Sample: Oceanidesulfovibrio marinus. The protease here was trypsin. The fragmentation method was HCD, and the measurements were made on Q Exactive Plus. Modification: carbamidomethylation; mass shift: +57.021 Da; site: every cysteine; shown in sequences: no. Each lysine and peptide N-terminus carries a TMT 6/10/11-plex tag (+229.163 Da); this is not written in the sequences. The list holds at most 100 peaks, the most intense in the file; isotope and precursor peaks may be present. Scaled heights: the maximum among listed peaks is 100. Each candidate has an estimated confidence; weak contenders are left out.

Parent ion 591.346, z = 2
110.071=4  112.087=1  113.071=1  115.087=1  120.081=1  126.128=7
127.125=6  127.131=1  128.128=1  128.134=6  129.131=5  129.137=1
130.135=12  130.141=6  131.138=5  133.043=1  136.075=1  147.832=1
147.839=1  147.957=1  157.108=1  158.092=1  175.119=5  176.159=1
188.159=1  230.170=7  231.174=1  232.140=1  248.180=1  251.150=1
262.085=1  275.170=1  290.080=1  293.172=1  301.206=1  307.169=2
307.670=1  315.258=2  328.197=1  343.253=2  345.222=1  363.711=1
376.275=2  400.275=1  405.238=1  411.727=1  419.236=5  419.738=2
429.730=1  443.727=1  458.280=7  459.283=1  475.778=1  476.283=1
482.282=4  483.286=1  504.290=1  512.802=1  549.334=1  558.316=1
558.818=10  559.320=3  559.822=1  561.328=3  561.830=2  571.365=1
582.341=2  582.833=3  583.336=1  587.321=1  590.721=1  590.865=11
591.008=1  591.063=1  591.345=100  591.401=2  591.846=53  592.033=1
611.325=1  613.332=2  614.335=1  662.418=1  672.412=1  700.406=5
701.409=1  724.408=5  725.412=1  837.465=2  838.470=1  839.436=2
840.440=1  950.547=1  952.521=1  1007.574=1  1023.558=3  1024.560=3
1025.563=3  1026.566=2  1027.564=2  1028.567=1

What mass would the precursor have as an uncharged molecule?
A neutral mass of 1180.677 Da follows from (m/z − 1.00728) × 2.

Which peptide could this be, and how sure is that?
IDLEHLGR (high)

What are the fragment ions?
591.345 is parent^2, 591.846 is parent^2 13C, 130.135 is tag reporter, 126.128 is tag reporter, 230.170 is whole tag, 458.280 is b2, 128.134 is tag reporter, 127.125 is tag reporter, 130.141 is tag reporter, 175.119 is y1, 129.131 is tag reporter, 131.138 is tag reporter, 724.408 is y6, 419.236 is b5^2, 700.406 is b4, 110.071 is Imm-H, 482.282 is y4, 582.833 is parent-NH3^2, 839.436 is y7, 582.341 is parent-H2O^2, 343.253 is b1, 419.738 is b5^2 13C, 837.465 is b5, 315.258 is a1, 701.409 is b4 13C, 725.412 is y6 13C, 583.336 is parent-NH3^2 13C, 232.140 is y2, 459.283 is b2 13C, 158.092 is y1-NH3, 475.778 is b6^2, 571.365 is b3, 1007.574 is b7, 504.290 is b7^2, 483.286 is y4 13C, 112.087 is Imm-R-NH3, 476.283 is b6^2 13C, 157.108 is y1-H2O, 129.137 is tag reporter, 345.222 is y3, 328.197 is y3-NH3, 672.412 is a4, 611.325 is y5, 838.470 is b5 13C, 251.150 is int HL, 840.440 is y7 13C, 127.131 is tag reporter, 950.547 is b6, 128.128 is tag reporter, 231.174 is whole tag 13C

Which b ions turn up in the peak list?
b1, b2, b3, b4, b5, b6 and b7.

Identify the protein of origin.
DUF3089 domain-containing protein (E8L03_10745, A0ABX6NFK3), residues 272 to 279; it is shared, with other genes numbering 1.

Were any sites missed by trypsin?
The peptide contains none.

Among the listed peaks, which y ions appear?
y1, y2, y3, y4, y5, y6 and y7.